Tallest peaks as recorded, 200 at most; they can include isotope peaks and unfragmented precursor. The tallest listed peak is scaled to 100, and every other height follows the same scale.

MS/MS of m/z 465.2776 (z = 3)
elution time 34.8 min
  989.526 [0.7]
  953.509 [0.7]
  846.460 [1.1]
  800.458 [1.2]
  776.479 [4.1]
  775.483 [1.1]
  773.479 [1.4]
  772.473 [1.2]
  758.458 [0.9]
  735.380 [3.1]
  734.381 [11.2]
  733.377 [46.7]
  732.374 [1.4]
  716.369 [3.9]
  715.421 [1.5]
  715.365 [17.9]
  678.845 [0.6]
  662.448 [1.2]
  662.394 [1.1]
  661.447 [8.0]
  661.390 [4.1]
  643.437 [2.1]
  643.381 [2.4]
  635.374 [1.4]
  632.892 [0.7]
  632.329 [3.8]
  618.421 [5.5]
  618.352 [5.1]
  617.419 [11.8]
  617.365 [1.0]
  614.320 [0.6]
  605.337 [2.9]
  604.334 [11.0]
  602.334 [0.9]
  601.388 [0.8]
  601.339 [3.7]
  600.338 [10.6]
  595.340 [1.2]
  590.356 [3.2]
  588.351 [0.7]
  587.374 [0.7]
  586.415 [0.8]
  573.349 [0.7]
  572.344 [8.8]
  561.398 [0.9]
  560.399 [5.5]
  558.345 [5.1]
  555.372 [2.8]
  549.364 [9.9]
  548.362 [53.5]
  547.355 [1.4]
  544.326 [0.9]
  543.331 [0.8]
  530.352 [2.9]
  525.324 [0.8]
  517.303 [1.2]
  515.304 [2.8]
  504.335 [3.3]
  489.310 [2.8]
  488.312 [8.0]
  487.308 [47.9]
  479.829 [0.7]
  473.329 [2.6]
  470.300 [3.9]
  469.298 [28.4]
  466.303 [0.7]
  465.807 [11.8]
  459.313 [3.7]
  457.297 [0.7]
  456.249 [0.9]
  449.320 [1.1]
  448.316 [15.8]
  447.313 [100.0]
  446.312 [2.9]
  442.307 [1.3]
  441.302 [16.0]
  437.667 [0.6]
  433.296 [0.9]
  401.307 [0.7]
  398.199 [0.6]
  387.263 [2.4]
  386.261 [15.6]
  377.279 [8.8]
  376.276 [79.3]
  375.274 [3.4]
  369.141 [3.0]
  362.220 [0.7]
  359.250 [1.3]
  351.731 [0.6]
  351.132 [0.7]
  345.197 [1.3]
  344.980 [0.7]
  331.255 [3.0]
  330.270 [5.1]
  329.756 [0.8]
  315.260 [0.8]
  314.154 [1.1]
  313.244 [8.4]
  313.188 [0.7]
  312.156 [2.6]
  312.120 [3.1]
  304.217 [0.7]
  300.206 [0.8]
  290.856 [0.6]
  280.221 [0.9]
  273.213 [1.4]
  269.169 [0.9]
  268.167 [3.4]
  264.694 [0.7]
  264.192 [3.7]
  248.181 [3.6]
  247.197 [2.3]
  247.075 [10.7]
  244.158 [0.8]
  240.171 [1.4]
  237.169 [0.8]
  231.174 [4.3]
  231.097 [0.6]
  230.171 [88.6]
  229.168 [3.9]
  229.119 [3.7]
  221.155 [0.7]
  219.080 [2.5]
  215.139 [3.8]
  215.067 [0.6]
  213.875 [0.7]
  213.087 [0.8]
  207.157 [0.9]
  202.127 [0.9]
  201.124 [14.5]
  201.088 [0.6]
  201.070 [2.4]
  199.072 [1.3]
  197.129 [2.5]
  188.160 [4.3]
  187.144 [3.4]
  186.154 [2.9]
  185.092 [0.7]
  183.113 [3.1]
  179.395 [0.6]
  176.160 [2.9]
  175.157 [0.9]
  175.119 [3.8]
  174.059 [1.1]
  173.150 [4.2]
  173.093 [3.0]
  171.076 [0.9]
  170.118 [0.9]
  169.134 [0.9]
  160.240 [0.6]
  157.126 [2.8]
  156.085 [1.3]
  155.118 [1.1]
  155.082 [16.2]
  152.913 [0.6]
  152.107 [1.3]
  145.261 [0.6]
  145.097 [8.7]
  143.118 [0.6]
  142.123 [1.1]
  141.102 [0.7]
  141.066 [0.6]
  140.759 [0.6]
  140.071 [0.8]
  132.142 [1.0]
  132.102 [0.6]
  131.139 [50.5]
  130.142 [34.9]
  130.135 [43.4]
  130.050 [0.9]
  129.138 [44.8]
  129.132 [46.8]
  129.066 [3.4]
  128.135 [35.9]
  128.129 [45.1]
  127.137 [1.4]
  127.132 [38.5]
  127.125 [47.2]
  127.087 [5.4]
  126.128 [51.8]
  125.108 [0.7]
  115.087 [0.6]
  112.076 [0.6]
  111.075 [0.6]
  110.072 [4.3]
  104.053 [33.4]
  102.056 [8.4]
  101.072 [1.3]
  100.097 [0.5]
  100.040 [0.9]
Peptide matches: {"EK[+229.1629]MDLTAK[+229.1629]": "near certain, 99%"}
Modifications: a TMT 6/10/11-plex tag on K2 and a TMT 6/10/11-plex tag on K8
Molecular formula: C55[13C]8H110N12[15N]2O18S
Precursor error: +4.1 ppm
Bonds covered: 7 of 7
Protein: Malate dehydrogenase, cytoplasmic (Mdh1, P14152)
Position in protein: 311-318
Organism: Mus musculus
Peak identities: 102.06 a1, 104.05 immonium M, 126.13 reporter, 127.13 reporter, 127.13 reporter, 127.14 reporter, 128.13 reporter, 128.14 reporter, 129.13 reporter, 129.14 reporter, 130.14 reporter, 130.14 reporter, 131.14 reporter, 132.14 reporter isotope, 145.10 internal TA-CO, 155.08 internal TA-H2O, 156.09 internal TA-H2O isotope, 173.09 internal TA, 187.14 internal LT-CO, 197.13 internal LT-H2O, 201.12 internal DL-CO, 202.13 internal DL-CO isotope, 215.14 internal LT, 219.08 internal MD-CO, 229.12 internal DL, 230.17 whole tag, 231.17 whole tag isotope, 244.16 b2 2+, 247.08 internal MD, 359.25 y1-NH3, 376.28 y1, 377.28 y1 isotope, 447.31 y2, 448.32 y2 isotope, 449.32 y2 2nd isotope, 459.31 a2, 469.30 b2-H2O, 470.30 b2-H2O isotope, 487.31 b2, 488.31 b2 isotope, 489.31 internal K[+229.1629]M, 530.35 y3-H2O, 548.36 y3, 549.36 y3 isotope, 590.36 a3, 600.34 b3-H2O, 601.34 b3-H2O isotope, 604.33 internal K[+229.1629]MD, 605.34 internal K[+229.1629]MD isotope, 618.35 b3, 632.89 y7 2+, 643.44 y4-H2O, 661.45 y4, 662.45 y4 isotope, 715.37 b4-H2O, 716.37 b4-H2O isotope, 733.38 b4, 734.38 b4 isotope, 735.38 b4 2nd isotope, 758.46 y5-H2O, 776.48 y5, 846.46 b5

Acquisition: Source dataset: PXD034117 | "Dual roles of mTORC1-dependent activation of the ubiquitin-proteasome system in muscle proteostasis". The sample is from Mus musculus. Proteomics of mouse muscle with chronic mTORC1 stimulation through muscle-specific Tsc1 deletion, with or without PKB/Akt stimulation, compared with controls. The study tests how mTORC1 drives ubiquitin-proteasome system stimulation and muscle atrophy. Conditions of this sample: material: skeletal muscle. Proteins were cut into peptides with trypsin. Measured on Q Exactive HF.